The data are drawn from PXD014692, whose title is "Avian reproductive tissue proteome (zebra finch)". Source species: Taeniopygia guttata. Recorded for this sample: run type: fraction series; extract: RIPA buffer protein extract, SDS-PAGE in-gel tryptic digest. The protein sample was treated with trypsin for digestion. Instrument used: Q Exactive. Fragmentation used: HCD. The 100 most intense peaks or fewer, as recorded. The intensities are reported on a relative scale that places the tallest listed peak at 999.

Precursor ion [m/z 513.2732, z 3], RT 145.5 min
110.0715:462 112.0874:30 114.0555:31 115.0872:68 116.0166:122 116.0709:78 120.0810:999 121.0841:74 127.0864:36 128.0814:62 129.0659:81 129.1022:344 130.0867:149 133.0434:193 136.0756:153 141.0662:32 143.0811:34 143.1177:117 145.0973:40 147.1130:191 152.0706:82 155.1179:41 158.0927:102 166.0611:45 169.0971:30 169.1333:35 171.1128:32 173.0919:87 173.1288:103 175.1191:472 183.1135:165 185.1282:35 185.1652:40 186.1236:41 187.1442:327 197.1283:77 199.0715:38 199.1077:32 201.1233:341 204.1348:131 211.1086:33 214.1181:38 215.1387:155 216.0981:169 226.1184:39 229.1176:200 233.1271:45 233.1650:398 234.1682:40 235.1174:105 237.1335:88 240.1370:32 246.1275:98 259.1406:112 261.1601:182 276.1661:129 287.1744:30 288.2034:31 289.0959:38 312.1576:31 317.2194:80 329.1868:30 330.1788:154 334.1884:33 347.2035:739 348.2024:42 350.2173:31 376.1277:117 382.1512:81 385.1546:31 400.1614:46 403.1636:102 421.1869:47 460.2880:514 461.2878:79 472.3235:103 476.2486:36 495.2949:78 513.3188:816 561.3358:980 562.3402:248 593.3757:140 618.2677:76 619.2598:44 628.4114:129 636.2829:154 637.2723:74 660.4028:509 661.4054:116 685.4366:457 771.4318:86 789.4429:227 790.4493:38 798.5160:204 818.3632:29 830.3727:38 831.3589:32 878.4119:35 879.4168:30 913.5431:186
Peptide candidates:
#1 FLSQC[+57.0215]LQ[+0.9840]VTLATR (99%)
Modified residues: carbamidomethylation on C5 and deamidation on Q7; Share of listed intensity explained: 60%; Source protein: Hemoglobin alpha, subunit D (HBAD, B5FXM1); Protein positions: 100-112; Species: Taeniopygia guttata
Ions assigned:
m/z 112.0874: Imm-R-NH3
m/z 120.0810: Imm-F
m/z 121.0841: Imm-F isotope
m/z 133.0434: Imm-C(cam)
m/z 145.0973: internal-AT-CO
m/z 158.0927: y_1-NH3+
m/z 173.0919: internal-AT
m/z 173.1288: internal-LS-CO
m/z 175.1191: y_1+
m/z 183.1135: internal-LS-H2O
m/z 185.1282: internal-LA
m/z 187.1442: internal-TL-CO
m/z 197.1283: internal-TL-H2O
m/z 201.1233: internal-LS
m/z 215.1387: internal-TL
m/z 216.0981: internal-SQ
m/z 229.1176: internal-Q[+0.9840]V
m/z 233.1650: a_2+
m/z 234.1682: a_2+ isotope
m/z 259.1406: y_2-NH3+
m/z 261.1601: b_2+
m/z 276.1661: y_2+
m/z 289.0959: internal-QC[+57.0215]
m/z 330.1788: b_3-H2O+
m/z 347.2035: y_3+
m/z 376.1277: internal-SQC[+57.0215]
m/z 403.1636: internal-C[+57.0215]LQ[+0.9840]
m/z 460.2880: y_4+
m/z 461.2878: y_4+ isotope
m/z 476.2486: b_4+
m/z 561.3358: y_5+
m/z 562.3402: y_5+ isotope
m/z 618.2677: b_5-H2O+
m/z 619.2598: b_5-NH3+
m/z 636.2829: b_5+
m/z 660.4028: y_6+
m/z 661.4054: y_6+ isotope
m/z 771.4318: y_7-H2O+
m/z 789.4429: y_7+
m/z 790.4493: y_7+ isotope
m/z 878.4119: b_7+
m/z 879.4168: b_7+ isotope